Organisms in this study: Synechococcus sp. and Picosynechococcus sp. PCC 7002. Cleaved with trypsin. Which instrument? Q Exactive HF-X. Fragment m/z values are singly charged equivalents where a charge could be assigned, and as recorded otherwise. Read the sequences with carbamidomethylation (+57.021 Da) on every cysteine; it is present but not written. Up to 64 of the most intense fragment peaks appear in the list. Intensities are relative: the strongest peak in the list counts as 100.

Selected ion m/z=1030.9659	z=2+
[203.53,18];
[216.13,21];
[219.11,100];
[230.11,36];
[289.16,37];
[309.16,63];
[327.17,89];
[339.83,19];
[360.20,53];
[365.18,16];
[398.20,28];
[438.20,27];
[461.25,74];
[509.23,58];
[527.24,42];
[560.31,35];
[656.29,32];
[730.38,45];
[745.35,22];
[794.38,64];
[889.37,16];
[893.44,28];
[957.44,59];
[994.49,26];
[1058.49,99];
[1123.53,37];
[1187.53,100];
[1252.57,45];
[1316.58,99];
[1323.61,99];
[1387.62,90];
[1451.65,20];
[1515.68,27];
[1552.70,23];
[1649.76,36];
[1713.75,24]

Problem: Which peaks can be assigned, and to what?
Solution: 289.16 y2 +NR; 360.20 y3 +A; 461.25 y4 +T; 560.31 y5 +V; 794.38 y7 +SM[+15.9949]; 957.44 y8 +Y; 1058.49 y9 +T; 1187.53 y10 +E; 1316.58 y11 +E; 1387.62 y12 +A; 1515.68 y13 +Q; 1713.75 y15 +PT; 219.11 b2 +AF; 745.35 b7; 730.38 y7-CH4SO; 893.44 y8-CH4SO; 994.49 y9-CH4SO; 1123.53 y10-CH4SO; 1252.57 y11-CH4SO; 1323.61 y12-CH4SO; 230.11 int TQ; 309.16 int PTQ-H2O; 327.17 int PTQ; 398.20 int PTQA; 527.24 int PTQAE; 656.29 int PTQAEE

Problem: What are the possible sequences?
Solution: AFEPTQAEETYSM[+15.9949]VTANR (near certain, 99%)

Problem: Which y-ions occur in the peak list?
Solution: y2, y3, y4, y5, y7, y8, y9, y10, y11, y12, y13 and y15.

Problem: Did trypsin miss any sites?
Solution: Zero missed sites.

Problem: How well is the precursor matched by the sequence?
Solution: Theoretical m/z 1030.9651; mass error +0.8 ppm.

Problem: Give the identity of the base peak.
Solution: m/z: 1187.53 | Ion: y10 | Description: the last 10 residues (ETYSMVTANR), charge 1+